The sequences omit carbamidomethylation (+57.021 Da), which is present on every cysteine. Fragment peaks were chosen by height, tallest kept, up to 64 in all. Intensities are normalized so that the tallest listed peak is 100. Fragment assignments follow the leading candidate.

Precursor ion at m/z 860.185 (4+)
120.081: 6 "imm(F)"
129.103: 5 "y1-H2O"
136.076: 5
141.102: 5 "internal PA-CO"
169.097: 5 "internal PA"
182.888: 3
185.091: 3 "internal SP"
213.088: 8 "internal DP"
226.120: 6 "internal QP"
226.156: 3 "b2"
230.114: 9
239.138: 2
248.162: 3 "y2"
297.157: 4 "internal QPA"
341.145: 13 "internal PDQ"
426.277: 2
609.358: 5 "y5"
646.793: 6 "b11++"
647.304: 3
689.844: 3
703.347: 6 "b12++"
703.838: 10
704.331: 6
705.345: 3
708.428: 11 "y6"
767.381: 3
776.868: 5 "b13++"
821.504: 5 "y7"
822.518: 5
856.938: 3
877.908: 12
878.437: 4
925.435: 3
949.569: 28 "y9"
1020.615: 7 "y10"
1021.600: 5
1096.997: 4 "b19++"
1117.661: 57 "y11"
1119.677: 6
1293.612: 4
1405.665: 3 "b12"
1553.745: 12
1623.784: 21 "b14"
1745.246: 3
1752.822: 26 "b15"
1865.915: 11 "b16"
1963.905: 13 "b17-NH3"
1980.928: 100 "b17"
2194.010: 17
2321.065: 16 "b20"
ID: KPGSPWENVCHLFAELDPDQPAGAIVTFITK, probability 0.99
PTMs: only the fixed ones
Backbone bonds with an ion: 16 of 30
Protein match: Tensin-2 (TNS2, Q63HR2)
Location: 1372-1402
Taxon: Homo sapiens
Measured neutral mass: 3436.711 Da
Residues the ladder does not order: K1-P2, G3-H11, P18-D19, G23-A24, T27-I29, T30-K31

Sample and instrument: The sample under study is from Homo sapiens. Sample details: material: laser-microdissected glomeruli (FFPE kidney biopsy). Digestion enzyme: trypsin.